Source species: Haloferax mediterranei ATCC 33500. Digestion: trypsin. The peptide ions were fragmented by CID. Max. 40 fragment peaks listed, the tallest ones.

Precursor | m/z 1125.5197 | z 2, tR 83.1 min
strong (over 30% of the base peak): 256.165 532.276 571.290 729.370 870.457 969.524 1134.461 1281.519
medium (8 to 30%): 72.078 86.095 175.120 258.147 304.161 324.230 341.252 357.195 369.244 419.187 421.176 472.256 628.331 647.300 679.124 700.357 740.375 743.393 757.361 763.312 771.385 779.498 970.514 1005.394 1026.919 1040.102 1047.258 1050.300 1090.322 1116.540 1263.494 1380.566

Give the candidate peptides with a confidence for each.
VVGLSDGELVFEGDADDLDER - 99%

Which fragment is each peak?
72.078 immonium V | 86.095 immonium L/I | 175.120 y1 | 256.165 b3 | 258.147 internal GLS | 304.161 y2 | 341.252 a4 | 369.244 b4 | 419.187 y3 | 532.276 y4 | 628.331 b7 | 647.300 y5 | 757.361 b8 | 870.457 b9 | 969.524 b10 | 1005.394 y9 | 1134.461 y10 | 1263.494 y11-H2O | 1281.519 y11 | 1380.566 y12

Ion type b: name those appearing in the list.
b3, b4, b7, b8, b9 and b10.